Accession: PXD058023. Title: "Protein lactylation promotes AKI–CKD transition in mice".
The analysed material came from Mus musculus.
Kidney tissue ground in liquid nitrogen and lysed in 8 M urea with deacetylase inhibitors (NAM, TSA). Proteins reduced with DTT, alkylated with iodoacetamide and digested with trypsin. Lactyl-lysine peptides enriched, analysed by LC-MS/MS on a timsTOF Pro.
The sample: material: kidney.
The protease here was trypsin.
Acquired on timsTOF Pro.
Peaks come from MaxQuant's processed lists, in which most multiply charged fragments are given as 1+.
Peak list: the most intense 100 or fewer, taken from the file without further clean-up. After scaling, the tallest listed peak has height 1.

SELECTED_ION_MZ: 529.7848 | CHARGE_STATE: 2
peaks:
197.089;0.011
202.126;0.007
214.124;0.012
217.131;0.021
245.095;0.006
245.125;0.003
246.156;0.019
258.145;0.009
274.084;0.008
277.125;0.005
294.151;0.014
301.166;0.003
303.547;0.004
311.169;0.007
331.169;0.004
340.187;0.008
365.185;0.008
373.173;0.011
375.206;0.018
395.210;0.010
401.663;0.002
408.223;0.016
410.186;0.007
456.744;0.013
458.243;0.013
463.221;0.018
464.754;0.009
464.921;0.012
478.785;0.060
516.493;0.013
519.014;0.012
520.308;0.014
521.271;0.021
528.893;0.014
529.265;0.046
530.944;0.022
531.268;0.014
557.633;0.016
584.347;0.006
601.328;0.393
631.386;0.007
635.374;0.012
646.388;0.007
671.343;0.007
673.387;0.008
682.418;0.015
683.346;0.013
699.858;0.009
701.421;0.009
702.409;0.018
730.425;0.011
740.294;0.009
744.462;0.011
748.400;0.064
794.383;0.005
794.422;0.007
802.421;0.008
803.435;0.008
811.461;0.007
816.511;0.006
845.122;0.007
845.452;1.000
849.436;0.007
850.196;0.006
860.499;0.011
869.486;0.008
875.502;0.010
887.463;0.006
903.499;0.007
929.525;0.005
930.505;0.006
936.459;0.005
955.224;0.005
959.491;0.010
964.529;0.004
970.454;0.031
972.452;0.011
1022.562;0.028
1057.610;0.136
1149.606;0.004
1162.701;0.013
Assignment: VNPFPK[hydroxyisobutyryl]DR [probable]
Intensity explained: 62%; Cleavages seen: 4 of 7; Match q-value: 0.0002; Protein's organism: Mus musculus; Observed mass: 1057.555 Da
Assigned peaks: 197.089 b2-NH3; 301.166 y4 2+; 311.169 b3; 458.243 b4; 521.271 prec-NH3 2+; 601.328 y4; 671.343 PFPK[hydroxyisobutyryl]D internal; 748.400 y5; 845.452 y6; 959.491 y7